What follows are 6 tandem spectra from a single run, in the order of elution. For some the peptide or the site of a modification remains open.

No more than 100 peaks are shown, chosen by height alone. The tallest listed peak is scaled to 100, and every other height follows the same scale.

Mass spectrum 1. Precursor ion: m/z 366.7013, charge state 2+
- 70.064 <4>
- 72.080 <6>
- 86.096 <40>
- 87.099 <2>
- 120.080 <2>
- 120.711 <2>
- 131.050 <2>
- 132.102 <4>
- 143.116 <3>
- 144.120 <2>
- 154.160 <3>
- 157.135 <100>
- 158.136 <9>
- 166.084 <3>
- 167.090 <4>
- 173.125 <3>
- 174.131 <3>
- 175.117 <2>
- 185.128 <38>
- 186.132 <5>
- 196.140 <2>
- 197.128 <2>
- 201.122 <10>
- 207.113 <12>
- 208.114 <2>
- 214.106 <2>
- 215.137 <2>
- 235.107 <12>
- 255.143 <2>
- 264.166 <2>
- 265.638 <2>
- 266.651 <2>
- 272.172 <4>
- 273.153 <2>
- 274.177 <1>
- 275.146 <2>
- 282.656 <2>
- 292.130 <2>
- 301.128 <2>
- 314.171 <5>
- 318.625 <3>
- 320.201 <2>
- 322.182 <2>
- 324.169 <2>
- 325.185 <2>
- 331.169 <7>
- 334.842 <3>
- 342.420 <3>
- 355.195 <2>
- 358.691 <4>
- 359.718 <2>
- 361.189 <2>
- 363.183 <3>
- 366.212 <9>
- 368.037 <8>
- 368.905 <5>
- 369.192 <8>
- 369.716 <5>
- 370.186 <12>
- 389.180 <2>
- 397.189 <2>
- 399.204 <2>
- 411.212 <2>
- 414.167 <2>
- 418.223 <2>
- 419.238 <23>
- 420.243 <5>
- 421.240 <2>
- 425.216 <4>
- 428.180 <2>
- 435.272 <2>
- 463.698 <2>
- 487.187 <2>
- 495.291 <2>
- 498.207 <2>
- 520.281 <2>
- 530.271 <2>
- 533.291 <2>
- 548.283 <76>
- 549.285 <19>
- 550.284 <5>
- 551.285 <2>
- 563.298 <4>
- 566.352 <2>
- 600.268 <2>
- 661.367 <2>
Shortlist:
1) AITGTNR [weak]
Neutral mass: 731.388 Da
Ions assigned:
- y1, 175.117
- y5, 548.283
- y6, 661.367
- b2, 185.128
- y5-H2O, 530.271
- y5-H2O^2, 265.638
- y6-H2O^2, 322.182
- b4-H2O, 325.185
- a2, 157.135
- internal-IT-H2O, 197.128
- internal-IT, 215.137
- imm(L/I), 86.096
- imm(L/I) 13C, 87.099
- a2 13C, 158.136
- b2 13C, 186.132
- y5 13C, 549.285
- y5 13C2, 550.284
- y5 13C3, 551.285

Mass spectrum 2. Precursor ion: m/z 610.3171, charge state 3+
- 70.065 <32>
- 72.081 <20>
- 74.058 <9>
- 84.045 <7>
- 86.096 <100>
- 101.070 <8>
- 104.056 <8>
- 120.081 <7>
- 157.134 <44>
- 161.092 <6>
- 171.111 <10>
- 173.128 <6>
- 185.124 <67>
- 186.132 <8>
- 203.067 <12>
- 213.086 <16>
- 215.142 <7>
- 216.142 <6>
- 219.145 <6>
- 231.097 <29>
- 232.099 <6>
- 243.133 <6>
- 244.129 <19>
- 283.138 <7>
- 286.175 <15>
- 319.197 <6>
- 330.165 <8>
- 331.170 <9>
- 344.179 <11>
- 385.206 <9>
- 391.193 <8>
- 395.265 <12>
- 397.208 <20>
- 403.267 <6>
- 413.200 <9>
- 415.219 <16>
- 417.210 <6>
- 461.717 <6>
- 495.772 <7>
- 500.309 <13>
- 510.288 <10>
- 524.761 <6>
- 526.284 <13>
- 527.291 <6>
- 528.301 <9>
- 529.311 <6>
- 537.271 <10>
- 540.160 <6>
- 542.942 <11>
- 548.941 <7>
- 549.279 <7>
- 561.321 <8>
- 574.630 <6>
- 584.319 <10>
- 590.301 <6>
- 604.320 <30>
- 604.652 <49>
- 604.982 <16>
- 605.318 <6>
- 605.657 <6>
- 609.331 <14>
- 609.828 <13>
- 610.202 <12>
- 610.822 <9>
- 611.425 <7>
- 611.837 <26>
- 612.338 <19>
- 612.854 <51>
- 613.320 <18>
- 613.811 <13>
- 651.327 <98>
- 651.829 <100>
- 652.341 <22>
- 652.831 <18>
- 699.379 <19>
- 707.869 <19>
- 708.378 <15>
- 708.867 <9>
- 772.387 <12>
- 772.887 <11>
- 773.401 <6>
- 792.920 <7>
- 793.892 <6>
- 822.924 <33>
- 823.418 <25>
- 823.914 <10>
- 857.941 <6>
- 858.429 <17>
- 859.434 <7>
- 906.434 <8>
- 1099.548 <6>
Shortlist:
1) LATEIPGQLPEKDFDR [strong]
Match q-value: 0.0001; Taxon: Methylotuvimicrobium alcaliphilum; Neutral mass: 1827.929 Da
Ions assigned:
- y7, 906.434
- y11^2, 651.327
- y12^2, 707.869
- y13^2, 772.387
- y14^2, 822.924
- y14^3, 548.941
- y15^2, 858.429
- b3, 286.175
- b4, 415.219
- b5, 528.301
- b4-H2O, 397.208
- b5-H2O, 510.288
- a2, 157.134
- a5, 500.309
- parent-H2O^3, 604.320
- parent-NH3^3, 604.652
- internal-TE-H2O, 213.086
- internal-TE, 231.097
- internal-EI, 243.133
- internal-KD, 244.129
- internal-PGQ, 283.138
- internal-TEI, 344.179
- imm(P), 70.065
- imm(E-H2O), 84.045
- imm(L/I), 86.096
- imm(Q), 101.070
- imm(F), 120.081
- internal-TE 13C, 232.099
- y14^3 13C, 549.279
- parent-NH3^3 13C, 604.982
- parent-NH3^3 13C2, 605.318
- parent-NH3^3 13C3, 605.657
- y11^2 13C, 651.829
- y13^2 13C, 772.887

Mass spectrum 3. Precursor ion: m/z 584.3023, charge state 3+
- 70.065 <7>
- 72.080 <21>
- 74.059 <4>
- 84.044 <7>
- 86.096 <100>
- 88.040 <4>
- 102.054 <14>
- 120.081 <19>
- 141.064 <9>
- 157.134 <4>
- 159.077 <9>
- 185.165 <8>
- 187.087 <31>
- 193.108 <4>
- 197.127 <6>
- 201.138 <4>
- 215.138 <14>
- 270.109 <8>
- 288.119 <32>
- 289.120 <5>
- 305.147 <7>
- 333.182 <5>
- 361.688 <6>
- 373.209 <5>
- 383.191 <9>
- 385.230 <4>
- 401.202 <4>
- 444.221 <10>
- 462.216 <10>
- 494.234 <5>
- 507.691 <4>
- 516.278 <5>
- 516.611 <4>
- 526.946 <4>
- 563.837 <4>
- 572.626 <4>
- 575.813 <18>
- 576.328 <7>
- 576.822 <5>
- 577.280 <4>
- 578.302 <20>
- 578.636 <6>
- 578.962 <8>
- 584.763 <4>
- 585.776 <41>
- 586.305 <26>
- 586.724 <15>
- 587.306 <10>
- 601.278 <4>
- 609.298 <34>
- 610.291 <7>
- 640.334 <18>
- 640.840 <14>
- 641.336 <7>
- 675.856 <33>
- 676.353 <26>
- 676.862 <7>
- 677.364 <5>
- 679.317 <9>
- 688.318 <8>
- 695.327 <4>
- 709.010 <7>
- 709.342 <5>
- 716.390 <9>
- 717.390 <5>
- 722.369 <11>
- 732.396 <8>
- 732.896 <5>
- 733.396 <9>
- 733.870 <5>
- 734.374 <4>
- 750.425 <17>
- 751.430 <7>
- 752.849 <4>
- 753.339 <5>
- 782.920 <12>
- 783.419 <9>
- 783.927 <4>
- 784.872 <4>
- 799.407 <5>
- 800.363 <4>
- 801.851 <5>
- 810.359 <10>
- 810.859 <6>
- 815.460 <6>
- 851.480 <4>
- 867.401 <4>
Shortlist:
1) GETIAEGELTPHDILR [strong]
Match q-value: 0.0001; Taxon: Methylotuvimicrobium alcaliphilum; Neutral mass: 1749.885 Da
Ions assigned:
- y6, 750.425
- y7, 851.480
- y10^2, 575.813
- y11^2, 640.334
- y12^2, 675.856
- y13^2, 732.396
- y14^2, 782.920
- b3, 288.119
- b4, 401.202
- b6, 601.278
- y6-NH3, 733.396
- b3-H2O, 270.109
- b4-H2O, 383.191
- b12-H2O^2, 609.298
- a2, 159.077
- a4, 373.209
- parent-H2O^3, 578.302
- internal-TI-H2O, 197.127
- internal-TI, 215.138
- imm(P), 70.065
- imm(T), 74.059
- imm(E-H2O), 84.044
- imm(L/I), 86.096
- imm(D), 88.040
- imm(E), 102.054
- b3 13C, 289.120
- parent-H2O^3 13C, 578.636
- y11^2 13C, 640.840
- y11^2 13C2, 641.336
- y12^2 13C, 676.353
- y13^2 13C, 732.896
- y6 13C, 751.430
- y14^2 13C, 783.419
- y14^2 13C2, 783.927

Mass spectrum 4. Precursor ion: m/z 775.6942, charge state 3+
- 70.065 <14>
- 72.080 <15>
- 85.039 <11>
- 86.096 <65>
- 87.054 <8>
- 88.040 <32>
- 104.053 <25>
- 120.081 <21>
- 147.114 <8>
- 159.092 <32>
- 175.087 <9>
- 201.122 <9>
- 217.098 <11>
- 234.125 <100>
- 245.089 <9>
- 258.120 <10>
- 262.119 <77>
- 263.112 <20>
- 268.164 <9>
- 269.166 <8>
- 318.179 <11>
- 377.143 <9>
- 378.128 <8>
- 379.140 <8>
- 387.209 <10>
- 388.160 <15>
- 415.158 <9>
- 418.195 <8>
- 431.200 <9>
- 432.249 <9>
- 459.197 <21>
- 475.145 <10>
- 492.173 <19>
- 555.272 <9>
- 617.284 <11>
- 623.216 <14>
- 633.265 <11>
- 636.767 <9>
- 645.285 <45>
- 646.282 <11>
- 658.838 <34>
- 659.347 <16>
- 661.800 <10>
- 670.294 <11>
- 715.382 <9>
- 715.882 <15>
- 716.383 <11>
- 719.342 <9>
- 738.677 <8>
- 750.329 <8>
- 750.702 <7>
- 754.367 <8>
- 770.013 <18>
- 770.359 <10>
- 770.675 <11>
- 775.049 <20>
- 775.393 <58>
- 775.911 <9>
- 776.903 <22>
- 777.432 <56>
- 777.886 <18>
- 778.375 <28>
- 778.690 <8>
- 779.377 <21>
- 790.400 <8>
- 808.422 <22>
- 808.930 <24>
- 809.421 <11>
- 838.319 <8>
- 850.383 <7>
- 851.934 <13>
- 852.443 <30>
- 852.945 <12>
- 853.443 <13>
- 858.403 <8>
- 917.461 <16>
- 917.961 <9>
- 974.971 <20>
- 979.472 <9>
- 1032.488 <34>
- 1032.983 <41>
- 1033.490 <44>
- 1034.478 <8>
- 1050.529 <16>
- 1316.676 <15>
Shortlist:
1) NFDDMSWLPAVASTTGEGGNKK [strong]
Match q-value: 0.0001; Taxon: Methylotuvimicrobium alcaliphilum; Neutral mass: 2324.061 Da
Ions assigned:
- y1, 147.114
- y8, 790.400
- y14, 1316.676
- y14^2, 658.838
- y15^2, 715.382
- y16^2, 808.422
- y17^2, 851.934
- y18^2, 917.461
- y19^2, 974.971
- y20^2, 1032.488
- b2, 262.119
- b3, 377.143
- b4, 492.173
- b5, 623.216
- b2-NH3, 245.089
- b4-NH3, 475.145
- a1, 87.054
- a2, 234.125
- parent-NH3^3, 770.013
- internal-PAV, 268.164
- internal-FDD, 378.128
- imm(P), 70.065
- imm(V), 72.080
- imm(L/I), 86.096
- imm(D), 88.040
- imm(M), 104.053
- imm(F), 120.081
- imm(W), 159.092
- y15^2 13C, 715.882
- y15^2 13C2, 716.383
- y16^2 13C, 808.930
- y18^2 13C, 917.961
- y20^2 13C, 1032.983
- y20^2 13C2, 1033.490

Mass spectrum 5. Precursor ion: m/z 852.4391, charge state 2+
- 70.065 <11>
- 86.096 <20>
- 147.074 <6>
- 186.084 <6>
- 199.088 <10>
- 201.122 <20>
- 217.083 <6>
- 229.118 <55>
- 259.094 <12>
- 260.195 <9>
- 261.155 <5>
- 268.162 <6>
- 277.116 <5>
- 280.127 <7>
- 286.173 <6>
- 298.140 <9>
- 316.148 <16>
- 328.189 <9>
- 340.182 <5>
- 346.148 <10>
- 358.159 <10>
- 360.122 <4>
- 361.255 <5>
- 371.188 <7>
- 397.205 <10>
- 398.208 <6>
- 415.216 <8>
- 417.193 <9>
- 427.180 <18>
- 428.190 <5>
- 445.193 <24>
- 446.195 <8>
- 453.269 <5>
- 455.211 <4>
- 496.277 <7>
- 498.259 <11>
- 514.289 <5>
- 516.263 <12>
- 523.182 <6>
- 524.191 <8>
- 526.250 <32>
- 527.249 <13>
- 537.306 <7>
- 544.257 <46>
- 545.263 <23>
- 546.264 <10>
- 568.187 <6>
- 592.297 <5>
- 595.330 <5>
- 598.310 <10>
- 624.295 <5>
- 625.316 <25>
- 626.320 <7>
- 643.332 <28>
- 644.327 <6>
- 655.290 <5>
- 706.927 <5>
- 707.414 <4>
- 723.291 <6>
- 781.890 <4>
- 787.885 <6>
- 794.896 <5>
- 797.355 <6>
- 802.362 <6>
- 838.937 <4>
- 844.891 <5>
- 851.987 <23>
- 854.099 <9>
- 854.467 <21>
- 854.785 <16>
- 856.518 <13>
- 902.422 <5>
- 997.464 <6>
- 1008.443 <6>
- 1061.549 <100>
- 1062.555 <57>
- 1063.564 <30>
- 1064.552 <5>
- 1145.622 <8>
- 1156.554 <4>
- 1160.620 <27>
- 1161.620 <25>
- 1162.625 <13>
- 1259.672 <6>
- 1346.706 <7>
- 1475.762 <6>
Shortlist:
1) VEESVVPEIDAEFLK [strong]
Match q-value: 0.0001; Taxon: Methylotuvimicrobium alcaliphilum; Neutral mass: 1702.864 Da
Ions assigned:
- y2, 260.195
- y9, 1061.549
- y10, 1160.620
- y11, 1259.672
- y12, 1346.706
- y13, 1475.762
- b2, 229.118
- b3, 358.159
- b4, 445.193
- b5, 544.257
- b6, 643.332
- b4-H2O, 427.180
- b5-H2O, 526.250
- b6-H2O, 625.316
- a2, 201.122
- a5, 516.263
- internal-ES, 217.083
- internal-EE, 259.094
- internal-EF, 277.116
- internal-ESV-H2O, 298.140
- internal-ESV, 316.148
- internal-ESVV, 415.216
- internal-PEID, 455.211
- internal-PEIDAE, 655.290
- imm(P), 70.065
- imm(L/I), 86.096
- b4 13C, 446.195
- b5-H2O 13C, 527.249
- b5 13C, 545.263
- b5 13C2, 546.264
- b6-H2O 13C, 626.320
- y9 13C, 1062.555
- y9 13C2, 1063.564
- y10 13C, 1161.620
- y10 13C2, 1162.625

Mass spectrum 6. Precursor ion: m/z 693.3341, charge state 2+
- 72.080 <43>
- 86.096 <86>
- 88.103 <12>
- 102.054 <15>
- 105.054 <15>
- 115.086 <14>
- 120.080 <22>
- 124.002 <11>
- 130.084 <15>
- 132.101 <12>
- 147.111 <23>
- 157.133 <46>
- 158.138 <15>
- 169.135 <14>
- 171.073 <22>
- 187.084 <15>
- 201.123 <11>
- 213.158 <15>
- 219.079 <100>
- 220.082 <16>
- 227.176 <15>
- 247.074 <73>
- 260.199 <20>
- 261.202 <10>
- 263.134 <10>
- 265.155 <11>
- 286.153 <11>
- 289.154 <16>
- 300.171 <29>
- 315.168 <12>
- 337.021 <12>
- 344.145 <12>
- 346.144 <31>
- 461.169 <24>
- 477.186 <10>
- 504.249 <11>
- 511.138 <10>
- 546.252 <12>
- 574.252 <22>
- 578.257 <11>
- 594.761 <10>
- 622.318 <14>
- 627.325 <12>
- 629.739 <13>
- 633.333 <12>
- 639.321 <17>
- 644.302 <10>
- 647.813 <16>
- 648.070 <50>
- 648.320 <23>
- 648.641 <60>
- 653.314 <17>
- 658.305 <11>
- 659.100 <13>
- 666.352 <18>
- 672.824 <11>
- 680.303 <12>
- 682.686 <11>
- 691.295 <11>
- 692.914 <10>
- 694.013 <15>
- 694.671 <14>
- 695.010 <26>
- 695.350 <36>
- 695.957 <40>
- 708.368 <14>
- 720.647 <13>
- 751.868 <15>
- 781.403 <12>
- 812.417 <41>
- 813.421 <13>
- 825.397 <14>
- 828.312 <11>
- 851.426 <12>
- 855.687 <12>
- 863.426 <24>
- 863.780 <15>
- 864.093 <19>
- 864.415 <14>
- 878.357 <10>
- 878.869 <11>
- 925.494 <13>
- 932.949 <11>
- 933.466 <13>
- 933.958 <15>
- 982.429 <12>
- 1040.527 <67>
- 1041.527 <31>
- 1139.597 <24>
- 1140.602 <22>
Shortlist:
1) DMVDLFFEEIK [very strong]
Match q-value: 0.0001; Taxon: Methylotuvimicrobium alcaliphilum; Neutral mass: 1384.654 Da
Ions assigned:
- y1, 147.111
- y2, 260.199
- y6, 812.417
- y7, 925.494
- y8, 1040.527
- y9, 1139.597
- b2, 247.074
- b3, 346.144
- b4, 461.169
- b5, 574.252
- y1-NH3, 130.084
- y5-NH3, 648.320
- a2, 219.079
- imm(V), 72.080
- imm(L/I), 86.096
- imm(E), 102.054
- imm(F), 120.080
- a2 13C, 220.082
- y6 13C, 813.421
- y8 13C, 1041.527
- y9 13C, 1140.602

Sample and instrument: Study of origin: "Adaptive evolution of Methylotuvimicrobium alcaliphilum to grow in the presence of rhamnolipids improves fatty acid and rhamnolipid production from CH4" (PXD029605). The analysed material came from Methylotuvimicrobium alcaliphilum 20Z. Batch cultures in 10 ml Pi medium (3% NaCl) under methane:air at 30°C; cells harvested at 24 and 48 h, stored at −80°C; whole-proteome digestion and LC-MS/MS per published protocol; label-free NSAF quantification. Experimental condition: material: cells; medium: Pi medium with methane. Peptides were generated by digestion with trypsin. The instrument used was 6550 iFunnel Q-TOF LC/MS.